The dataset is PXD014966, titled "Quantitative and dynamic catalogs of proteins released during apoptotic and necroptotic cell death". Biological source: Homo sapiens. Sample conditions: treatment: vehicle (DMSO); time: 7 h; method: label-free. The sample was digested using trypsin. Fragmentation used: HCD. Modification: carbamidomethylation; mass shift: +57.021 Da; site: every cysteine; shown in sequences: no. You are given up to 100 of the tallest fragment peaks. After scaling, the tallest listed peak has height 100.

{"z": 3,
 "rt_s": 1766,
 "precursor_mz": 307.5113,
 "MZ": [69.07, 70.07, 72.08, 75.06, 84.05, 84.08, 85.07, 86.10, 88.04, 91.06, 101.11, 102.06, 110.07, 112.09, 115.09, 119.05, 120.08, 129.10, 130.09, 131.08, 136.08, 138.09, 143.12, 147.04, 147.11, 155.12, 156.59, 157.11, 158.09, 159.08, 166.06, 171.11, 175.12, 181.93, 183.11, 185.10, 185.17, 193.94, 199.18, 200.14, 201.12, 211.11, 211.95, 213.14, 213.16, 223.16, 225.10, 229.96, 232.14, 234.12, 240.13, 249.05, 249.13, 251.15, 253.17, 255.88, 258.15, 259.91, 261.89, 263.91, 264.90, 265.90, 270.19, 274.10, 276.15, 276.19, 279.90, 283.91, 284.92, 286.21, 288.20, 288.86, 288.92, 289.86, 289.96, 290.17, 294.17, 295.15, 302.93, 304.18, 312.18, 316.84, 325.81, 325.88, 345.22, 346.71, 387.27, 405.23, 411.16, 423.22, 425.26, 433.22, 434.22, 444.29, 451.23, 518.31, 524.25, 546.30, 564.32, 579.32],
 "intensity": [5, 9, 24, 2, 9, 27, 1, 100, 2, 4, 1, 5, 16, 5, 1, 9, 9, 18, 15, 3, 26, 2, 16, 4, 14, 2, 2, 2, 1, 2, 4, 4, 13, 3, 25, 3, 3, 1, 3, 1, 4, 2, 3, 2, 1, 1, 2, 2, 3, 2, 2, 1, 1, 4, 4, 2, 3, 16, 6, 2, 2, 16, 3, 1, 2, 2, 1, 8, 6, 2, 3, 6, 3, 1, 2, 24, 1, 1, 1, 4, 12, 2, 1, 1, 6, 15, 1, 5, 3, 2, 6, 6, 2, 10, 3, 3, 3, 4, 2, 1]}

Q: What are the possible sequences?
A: {"EVIRFEK": 0.99}

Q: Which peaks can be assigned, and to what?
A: 72.08 -> immonium V, 84.05 -> immonium E-H2O, 84.08 -> immonium K-NH3, 86.10 -> immonium L/I, 101.11 -> immonium K, 102.06 -> a1, 112.09 -> immonium R-NH3, 120.08 -> immonium F, 129.10 -> y1-H2O, 130.09 -> y1-NH3, 147.11 -> y1, 201.12 -> a2, 211.11 -> b2-H2O, 258.15 -> y2-H2O, 276.15 -> y2, 290.17 -> y4++, 346.71 -> y5++, 423.22 -> y3, 433.22 -> internal RFE, 546.30 -> internal IRFE, 579.32 -> y4

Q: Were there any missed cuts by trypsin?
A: Cleavage was missed after R4, for a total of 1.

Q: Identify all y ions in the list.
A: y1, y2, y3, y4 and y5.

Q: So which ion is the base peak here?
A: m/z 86.10 is labelled immonium L/I, which refers to the immonium ion of leucine or isoleucine.